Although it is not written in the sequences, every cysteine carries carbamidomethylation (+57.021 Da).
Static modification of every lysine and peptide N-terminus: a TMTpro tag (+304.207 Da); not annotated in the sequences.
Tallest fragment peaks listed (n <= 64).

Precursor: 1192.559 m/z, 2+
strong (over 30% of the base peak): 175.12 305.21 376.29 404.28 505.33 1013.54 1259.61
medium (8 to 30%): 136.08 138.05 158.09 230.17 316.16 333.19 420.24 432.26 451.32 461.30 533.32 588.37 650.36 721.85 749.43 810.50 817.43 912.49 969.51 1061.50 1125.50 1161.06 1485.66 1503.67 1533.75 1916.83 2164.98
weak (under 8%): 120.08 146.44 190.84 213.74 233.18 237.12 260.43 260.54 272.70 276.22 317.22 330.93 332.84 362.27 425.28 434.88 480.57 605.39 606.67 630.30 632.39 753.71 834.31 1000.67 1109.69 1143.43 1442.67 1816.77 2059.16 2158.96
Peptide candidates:
1. VTM(ox)NDEDMDTYVFAVGTR (firm)
PTMs: oxidation on M3 | Chemical formula: C95[13C]7H159N23[15N]2O36S2 | Theoretical neutral mass: 2383.0997 Da | Intensity explained: 62% | Source protein: PAT complex subunit CCDC47 (Ccdc47, Q5U2X6) | Position in protein: 249-266 | Species: Rattus norvegicus | Neutral mass: 2383.103 Da | Residues whose order the peaks leave open: M3-D5, E6-D7, M8-D9, F13-A14, G16-T17
Labelled peaks:
y9 1013.54
b1 404.28
a1 376.29
y11 1259.61
b2 505.33
tag ion 305.21
y1 175.12
y13 1503.67
y6 650.36
Imm-Y 136.08
b5-CH4SO 817.43
y1-NH3 158.09
b3-CH4SO 588.37
y3-NH3 316.16
y4 432.26
b7-CH4SO 1061.50
y3 333.19
y8 912.49
y17-CH4SO 1916.83
b7 1125.50
y13-H2O 1485.66
y7 749.43
Imm-F 120.08

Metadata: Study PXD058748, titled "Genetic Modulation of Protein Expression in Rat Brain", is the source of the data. The biological material was derived from Rattus norvegicus. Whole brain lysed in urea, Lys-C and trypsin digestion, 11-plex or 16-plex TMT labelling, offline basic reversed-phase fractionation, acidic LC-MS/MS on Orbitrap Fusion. Sample details: material: whole brain. Digestion: trypsin. Spectra were acquired by HCD fragmentation; the instrument was Orbitrap Fusion.